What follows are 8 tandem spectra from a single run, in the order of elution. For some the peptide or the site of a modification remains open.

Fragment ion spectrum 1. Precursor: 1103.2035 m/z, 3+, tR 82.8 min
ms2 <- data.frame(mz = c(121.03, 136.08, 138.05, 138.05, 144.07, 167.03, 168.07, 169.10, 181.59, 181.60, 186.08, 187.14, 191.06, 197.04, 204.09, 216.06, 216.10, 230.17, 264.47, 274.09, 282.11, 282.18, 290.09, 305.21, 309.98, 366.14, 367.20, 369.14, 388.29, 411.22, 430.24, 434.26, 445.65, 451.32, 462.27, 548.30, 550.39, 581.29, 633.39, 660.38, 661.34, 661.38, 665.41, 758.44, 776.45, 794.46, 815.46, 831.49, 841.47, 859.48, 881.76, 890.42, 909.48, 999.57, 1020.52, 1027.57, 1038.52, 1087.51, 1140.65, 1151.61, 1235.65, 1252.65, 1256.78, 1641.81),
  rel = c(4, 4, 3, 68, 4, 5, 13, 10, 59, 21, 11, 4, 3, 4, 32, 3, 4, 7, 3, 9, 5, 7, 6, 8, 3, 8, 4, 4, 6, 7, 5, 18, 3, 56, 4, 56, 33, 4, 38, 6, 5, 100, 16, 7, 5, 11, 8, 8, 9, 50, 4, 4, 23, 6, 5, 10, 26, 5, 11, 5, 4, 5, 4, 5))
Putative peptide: (tmtpro)-ENIPTPALES(ph)TESSNTTIEDEDVK(tmtpro)
Est. probability: 0.70
Alternatives: (tmtpro)-ENIPTPALEST(ph)ESSNTTIEDEDVK(tmtpro) (confidence 0.15); (tmtpro)-ENIPTPALESTES(ph)SNTTIEDEDVK(tmtpro) (confidence 0.05); (tmtpro)-ENIPTPALESTESS(ph)NTTIEDEDVK(tmtpro) (confidence 0.05)
Protein: Calcium/calmodulin-dependent protein kinase II, delta (Camk2d, F6RWZ9); Species: Mus musculus
Assigned peaks under the best match: 451.32 y1, 550.39 y2, 665.41 y3, 794.46 y4, 909.48 y5, 1038.52 y6, 1151.61 y7, 1252.65 y8, 1641.81 y12, 434.26 b1, 548.30 b2, 661.38 b3, 758.44 b4, 859.48 b5, 1027.57 b7, 1140.65 b8, 776.45 y4-H2O, 1020.52 y6-H2O, 841.47 b5-H2O, 633.39 a3, 831.49 a5, 999.57 a7, 169.10 PA internal, 216.10 NT internal, 282.18 PAL internal, 367.20 PTPA internal, 411.22 PALE internal, 305.21 cleaved tag

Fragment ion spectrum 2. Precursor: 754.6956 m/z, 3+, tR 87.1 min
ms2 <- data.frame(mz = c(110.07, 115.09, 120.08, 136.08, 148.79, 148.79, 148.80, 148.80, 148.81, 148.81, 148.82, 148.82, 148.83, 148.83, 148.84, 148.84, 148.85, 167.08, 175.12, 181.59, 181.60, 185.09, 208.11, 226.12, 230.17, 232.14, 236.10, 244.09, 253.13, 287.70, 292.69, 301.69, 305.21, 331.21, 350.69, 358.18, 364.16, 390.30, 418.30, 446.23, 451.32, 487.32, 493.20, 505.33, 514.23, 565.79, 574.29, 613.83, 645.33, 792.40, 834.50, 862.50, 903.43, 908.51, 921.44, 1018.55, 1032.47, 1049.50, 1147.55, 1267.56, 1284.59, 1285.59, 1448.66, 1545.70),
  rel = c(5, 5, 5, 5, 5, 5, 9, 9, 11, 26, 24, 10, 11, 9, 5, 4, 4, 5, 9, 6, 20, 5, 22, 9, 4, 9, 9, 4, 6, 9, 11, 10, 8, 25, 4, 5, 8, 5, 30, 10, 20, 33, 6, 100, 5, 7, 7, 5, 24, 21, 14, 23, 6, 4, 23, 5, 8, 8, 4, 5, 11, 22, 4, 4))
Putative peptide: (tmtpro)-LSPPYSS(ph)PQEFAQDVGR
Est. probability: 0.80
Alternatives: (tmtpro)-LSPPYS(ph)SPQEFAQDVGR (confidence 0.15)
Protein: Transcription intermediary factor 1-beta (Trim28, Q62318); Species: Mus musculus
Assigned peaks under the best match: 175.12 y1, 232.14 y2, 331.21 y3, 446.23 y4, 574.29 y5, 645.33 y6, 792.40 y7, 921.44 y8, 1049.50 y9, 418.30 b1, 505.33 b2, 862.50 b5, 903.43 y8-H2O, 1032.47 y9-NH3, 487.32 b2-H2O, 1018.55 b7-H3PO4, 390.30 a1, 834.50 a5, 167.08 SP-H2O internal, 185.09 SP internal, 226.12 PQ internal, 244.09 QD internal, 358.18 PPY internal, 120.08 imm(F), 136.08 imm(Y), 305.21 cleaved tag

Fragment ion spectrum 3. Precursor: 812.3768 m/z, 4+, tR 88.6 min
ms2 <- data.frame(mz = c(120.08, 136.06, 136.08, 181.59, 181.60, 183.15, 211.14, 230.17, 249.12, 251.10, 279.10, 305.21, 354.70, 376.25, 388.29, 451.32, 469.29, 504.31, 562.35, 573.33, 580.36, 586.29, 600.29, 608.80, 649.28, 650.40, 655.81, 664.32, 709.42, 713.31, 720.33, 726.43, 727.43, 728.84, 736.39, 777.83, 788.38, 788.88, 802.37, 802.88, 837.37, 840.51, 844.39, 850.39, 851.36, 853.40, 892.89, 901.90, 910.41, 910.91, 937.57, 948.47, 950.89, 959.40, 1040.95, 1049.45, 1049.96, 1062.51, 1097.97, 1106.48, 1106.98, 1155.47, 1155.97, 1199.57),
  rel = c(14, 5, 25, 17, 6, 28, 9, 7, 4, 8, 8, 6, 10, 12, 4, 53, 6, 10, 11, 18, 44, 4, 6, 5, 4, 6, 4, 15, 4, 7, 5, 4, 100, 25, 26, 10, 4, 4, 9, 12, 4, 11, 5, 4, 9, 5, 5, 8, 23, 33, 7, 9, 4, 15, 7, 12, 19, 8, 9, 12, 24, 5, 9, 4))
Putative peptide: (tmtpro)-AQS(ph)YPDNHQEFTDYDNPIFEK(tmtpro)
Est. probability: 0.99
Alternatives: none in contention
Molecular formula: C130[13C]14H207N30[15N]4O49P; Share of listed intensity explained: 84%; Protein: Mitogen-activated protein kinase kinase kinase 2 (Map3k2, Q61083); Species: Mus musculus; Order not fixed by the main ion series: S3-H8, T12-D13, Y14-N16
Assigned peaks: 451.32 y1, 580.36 y2, 727.43 y3, 840.51 y4, 937.57 y5, 469.29 y5^2, 376.25 b1, 504.31 b2, 649.28 b8^2, 713.31 b9^2, 777.83 b10^2, 851.36 b11^2, 959.40 b13^2, 1155.47 b16^2, 562.35 y2-H2O, 709.42 y3-H2O, 573.33 b3-H3PO4, 736.39 b4-H3PO4, 948.47 b6-H3PO4, 1062.51 b7-H3PO4, 1199.57 b8-H3PO4, 600.29 b8-H3PO4^2, 664.32 b9-H3PO4^2, 728.84 b10-H3PO4^2, 802.37 b11-H3PO4^2, 892.89 b12-H2O^2, 910.41 b13-H3PO4^2, 950.89 b13-NH3^2, 1049.45 b15-H3PO4^2, 1106.48 b16-H3PO4^2, 183.15 PI-CO internal, 211.14 PI internal, 249.12 FT internal, 251.10 DY-CO internal, 279.10 DY internal, 120.08 imm(F), 136.08 imm(Y), 305.21 cleaved tag, 802.88 b11-H3PO4^2 M+1, 910.91 b13-H3PO4^2 M+1, 1049.96 b15-H3PO4^2 M+1, 1106.98 b16-H3PO4^2 M+1, 1155.97 b16^2 M+1

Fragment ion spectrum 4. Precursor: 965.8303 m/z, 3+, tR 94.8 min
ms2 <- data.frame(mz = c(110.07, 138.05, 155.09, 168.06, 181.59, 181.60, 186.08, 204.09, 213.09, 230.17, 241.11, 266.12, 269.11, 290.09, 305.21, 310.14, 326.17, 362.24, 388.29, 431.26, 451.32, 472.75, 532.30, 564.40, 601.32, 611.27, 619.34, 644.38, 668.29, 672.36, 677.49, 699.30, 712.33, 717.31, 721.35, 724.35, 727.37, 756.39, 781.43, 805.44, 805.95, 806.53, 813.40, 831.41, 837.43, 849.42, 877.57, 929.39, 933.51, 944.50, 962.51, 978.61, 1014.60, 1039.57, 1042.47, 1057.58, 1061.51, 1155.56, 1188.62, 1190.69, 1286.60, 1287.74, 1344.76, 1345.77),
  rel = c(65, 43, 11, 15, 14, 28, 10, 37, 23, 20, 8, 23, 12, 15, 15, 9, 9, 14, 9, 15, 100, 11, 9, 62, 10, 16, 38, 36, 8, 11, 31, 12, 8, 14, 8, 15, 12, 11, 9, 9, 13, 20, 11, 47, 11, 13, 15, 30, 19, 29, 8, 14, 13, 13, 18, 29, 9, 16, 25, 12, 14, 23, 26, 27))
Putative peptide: (tmtpro)-GS(ph)TSPDLLMHQGPPDTAEIIK(tmtpro)
Est. probability: 0.85
Alternatives: (tmtpro)-GSTS(ph)PDLLMHQGPPDTAEIIK(tmtpro) (confidence 0.10)
Molecular formula: C111[13C]14H206N27[15N]4O42PS; Share of listed intensity explained: 70%; Order not fixed by the main ion series: S2-S4, P5-D6, P14-D15
Assigned peaks under the best match: 451.32 y1, 564.40 y2, 677.49 y3, 806.53 y4, 877.57 y5, 978.61 y6, 1190.69 y8, 1287.74 y9, 644.38 y9^2, 1344.76 y10, 805.44 y12^2, 362.24 b1, 717.31 b4, 929.39 b6, 1042.47 b7, 1155.56 b8, 1286.60 b9, 712.33 b10^2, 431.26 b2-H3PO4, 532.30 b3-H3PO4, 619.34 b4-H3PO4, 699.30 b4-H2O, 831.41 b6-H3PO4, 944.50 b7-H3PO4, 1057.58 b8-H3PO4, 1188.62 b9-H3PO4, 727.37 b11-H3PO4^2, 213.09 PD internal, 241.11 MH-CO internal, 266.12 HQ internal, 269.11 MH internal, 310.14 PPD internal, 326.17 PDL internal, 611.27 PPDTAE internal, 110.07 imm(H), 305.21 cleaved tag, 805.95 y12^2 M+1, 1345.77 y10 M+1

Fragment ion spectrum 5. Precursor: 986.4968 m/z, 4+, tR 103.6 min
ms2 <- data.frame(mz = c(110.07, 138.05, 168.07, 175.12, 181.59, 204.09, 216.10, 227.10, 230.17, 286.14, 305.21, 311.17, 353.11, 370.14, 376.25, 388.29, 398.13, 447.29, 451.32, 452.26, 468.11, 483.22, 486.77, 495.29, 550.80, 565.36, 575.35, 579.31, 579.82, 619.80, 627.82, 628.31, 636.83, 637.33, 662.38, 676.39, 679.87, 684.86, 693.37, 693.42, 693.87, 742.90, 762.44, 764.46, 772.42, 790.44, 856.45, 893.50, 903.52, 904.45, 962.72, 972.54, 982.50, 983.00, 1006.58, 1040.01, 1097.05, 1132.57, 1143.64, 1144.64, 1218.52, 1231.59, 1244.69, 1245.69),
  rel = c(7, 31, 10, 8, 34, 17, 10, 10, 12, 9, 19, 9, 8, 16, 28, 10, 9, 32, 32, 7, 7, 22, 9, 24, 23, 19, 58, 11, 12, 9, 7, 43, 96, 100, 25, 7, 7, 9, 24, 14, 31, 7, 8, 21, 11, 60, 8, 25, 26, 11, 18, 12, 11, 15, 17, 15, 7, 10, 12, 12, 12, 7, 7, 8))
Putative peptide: (tmtpro)-AAQSQLS(ph)QGDLVVAIDGVNTDTMTHLEAQNK(tmtpro)
Est. probability: 0.99
Alternatives: none in contention
Molecular formula: C151[13C]14H275N42[15N]4O60PS; Share of listed intensity explained: 39%; Protein: LIM domain-binding protein 3 (Ldb3, Q9JKS4); Species: Mus musculus; Order not fixed by the main ion series: S7-M23
Assigned peaks: 451.32 y1, 565.36 y2, 693.42 y3, 764.46 y4, 893.50 y5, 1006.58 y6, 1143.64 y7, 1244.69 y8, 376.25 b1, 447.29 b2, 575.35 b3, 662.38 b4, 790.44 b5, 903.52 b6, 676.39 y3-NH3, 772.42 b5-H2O, 972.54 b7-H3PO4, 762.44 a5, 286.14 GDL internal, 468.11 S(ph)QGD internal, 110.07 imm(H), 305.21 cleaved tag, 1144.64 y7 M+1, 1245.69 y8 M+1

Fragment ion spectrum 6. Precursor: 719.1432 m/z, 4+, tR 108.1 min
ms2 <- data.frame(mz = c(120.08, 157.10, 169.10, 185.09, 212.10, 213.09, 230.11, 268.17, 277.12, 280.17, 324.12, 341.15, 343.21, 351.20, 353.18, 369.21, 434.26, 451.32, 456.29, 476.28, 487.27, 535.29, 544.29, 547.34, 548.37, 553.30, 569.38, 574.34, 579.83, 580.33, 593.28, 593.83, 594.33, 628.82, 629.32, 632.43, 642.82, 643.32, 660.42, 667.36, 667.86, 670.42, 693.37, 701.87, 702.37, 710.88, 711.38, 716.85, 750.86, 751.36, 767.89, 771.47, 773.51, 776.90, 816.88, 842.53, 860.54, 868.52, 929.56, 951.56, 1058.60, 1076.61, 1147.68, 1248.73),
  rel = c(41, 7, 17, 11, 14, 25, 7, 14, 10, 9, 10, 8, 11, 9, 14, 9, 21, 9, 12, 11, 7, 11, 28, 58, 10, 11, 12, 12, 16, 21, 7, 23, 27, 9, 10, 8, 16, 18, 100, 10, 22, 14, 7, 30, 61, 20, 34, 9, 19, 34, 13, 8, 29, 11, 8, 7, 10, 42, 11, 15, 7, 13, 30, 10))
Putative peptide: (tmtpro)-ELILSSEPSPAVTPVT(ph)PTTLIAPR
Est. probability: 0.99
Alternatives: none in contention
Molecular formula: C120[13C]7H215N28[15N]2O42P; Share of listed intensity explained: 43%; Protein: Sorting nexin-2 (Snx2, Q9CWK8); Species: Mus musculus; Order not fixed by the main ion series: S6-E7, P8-T16, A22-R24
Assigned peaks: 343.21 y3, 456.29 y4, 569.38 y5, 670.42 y6, 771.47 y7, 868.52 y8, 434.26 b1, 547.34 b2, 660.42 b3, 773.51 b4, 860.54 b5, 1076.61 b7, 951.56 y9-H3PO4, 476.28 y9-H3PO4^2, 1147.68 y11-H3PO4, 574.34 y11-H3PO4^2, 1248.73 y12-H3PO4, 842.53 b5-H2O, 929.56 b6-H2O, 1058.60 b7-H2O, 632.43 a3, 268.17 PAV internal, 353.18 PSPA internal, 369.21 PAVT internal, 553.30 PSPAVT internal

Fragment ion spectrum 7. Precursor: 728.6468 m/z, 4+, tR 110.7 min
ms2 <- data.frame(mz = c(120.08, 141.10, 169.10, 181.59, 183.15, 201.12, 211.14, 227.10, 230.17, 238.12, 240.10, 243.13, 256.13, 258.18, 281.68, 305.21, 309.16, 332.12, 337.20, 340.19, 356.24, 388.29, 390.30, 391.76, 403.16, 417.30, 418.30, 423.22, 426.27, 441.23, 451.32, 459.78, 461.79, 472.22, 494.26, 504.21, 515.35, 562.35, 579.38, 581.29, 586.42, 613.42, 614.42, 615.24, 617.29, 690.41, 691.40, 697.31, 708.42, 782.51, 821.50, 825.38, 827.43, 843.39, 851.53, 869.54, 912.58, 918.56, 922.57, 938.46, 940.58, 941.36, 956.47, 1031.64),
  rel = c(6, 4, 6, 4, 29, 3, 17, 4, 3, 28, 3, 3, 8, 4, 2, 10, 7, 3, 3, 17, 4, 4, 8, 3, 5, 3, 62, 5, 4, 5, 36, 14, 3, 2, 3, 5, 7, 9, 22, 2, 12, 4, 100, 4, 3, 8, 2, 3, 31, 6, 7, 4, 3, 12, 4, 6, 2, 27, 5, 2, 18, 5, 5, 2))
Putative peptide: (tmtpro)-LPVPASAPLETAS(ph)FDLPIEQK(tmtpro)
Est. probability: 0.65
Alternatives: (tmtpro)-LPVPASAPLET(ph)ASFDLPIEQK(tmtpro) (confidence 0.30)
Protein: Cardiomyopathy-associated protein 5 (Cmya5, Q70KF4); Species: Mus musculus
Assigned peaks under the best match: 451.32 y1, 579.38 y2, 708.42 y3, 821.50 y4, 918.56 y5, 459.78 y5^2, 1031.64 y6, 418.30 b1, 515.35 b2, 614.42 b3, 782.51 b5, 869.54 b6, 940.58 b7, 562.35 y2-NH3, 281.68 y2-NH3^2, 690.41 y3-H2O, 851.53 b6-H2O, 922.57 b7-H2O, 390.30 a1, 586.42 a3, 912.58 a7, 141.10 PA-CO internal, 169.10 PA internal, 183.15 PL-CO internal, 211.14 PL internal, 238.12 PAS-H2O internal, 243.13 LE internal, 256.13 PAS internal, 340.19 PLE internal, 441.23 PLET internal, 120.08 imm(F), 305.21 cleaved tag

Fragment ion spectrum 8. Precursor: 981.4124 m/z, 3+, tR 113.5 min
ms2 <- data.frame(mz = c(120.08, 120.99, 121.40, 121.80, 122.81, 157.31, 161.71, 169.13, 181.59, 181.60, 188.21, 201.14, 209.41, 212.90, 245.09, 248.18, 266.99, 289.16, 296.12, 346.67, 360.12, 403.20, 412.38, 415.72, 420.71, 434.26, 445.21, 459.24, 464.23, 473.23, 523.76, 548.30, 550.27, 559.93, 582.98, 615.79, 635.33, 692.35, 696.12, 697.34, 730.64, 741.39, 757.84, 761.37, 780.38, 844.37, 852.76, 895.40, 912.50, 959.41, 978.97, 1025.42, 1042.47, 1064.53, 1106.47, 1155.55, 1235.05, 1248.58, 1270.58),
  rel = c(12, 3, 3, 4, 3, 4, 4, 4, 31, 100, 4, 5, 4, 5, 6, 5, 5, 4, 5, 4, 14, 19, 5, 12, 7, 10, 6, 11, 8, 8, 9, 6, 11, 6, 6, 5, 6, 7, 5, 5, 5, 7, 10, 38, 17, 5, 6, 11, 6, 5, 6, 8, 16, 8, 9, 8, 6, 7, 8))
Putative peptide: (tmtpro)-EGGSGS(ph)PSFSSPM(ox)DIFDM(ox)FFGGGGR
Est. probability: 0.98
Alternatives: none in contention
Molecular formula: C118[13C]7H182N29[15N]2O45PS2; Share of listed intensity explained: 39%; Protein: DnaJ homolog subfamily A member 4 (Dnaja4, Q9JMC3); Species: Mus musculus; Order not fixed by the main ion series: S6-I15, G23-R25
Assigned peaks: 289.16 y3, 403.20 y5, 550.27 y6, 697.34 y7, 844.37 y8, 959.41 y9, 1106.47 y10, 434.26 b1, 548.30 b3, 635.33 b4, 692.35 b5, 780.38 y8-CH4SO, 895.40 y9-CH4SO, 1042.47 y10-CH4SO, 1155.55 y11-CH4SO, 1270.58 y12-CH4SO, 761.37 b6-H3PO4, 1025.42 b8-H2O, 360.12 PM(ox)D internal, 120.08 imm(F)

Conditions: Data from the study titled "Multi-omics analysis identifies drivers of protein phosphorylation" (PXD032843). Organism(s): Mus musculus. Experimental condition: strain: Collaborative Cross strains (mixed in multiplex); material: heart; treatment: fasted 6 hours; extract: Fe-NTA phosphopeptide enrichment; multiplexed samples: male and female mice of 58 Collaborative Cross strains plus pooled reference. Enzyme used for proteolysis: trypsin. MS/MS fragmentation: HCD.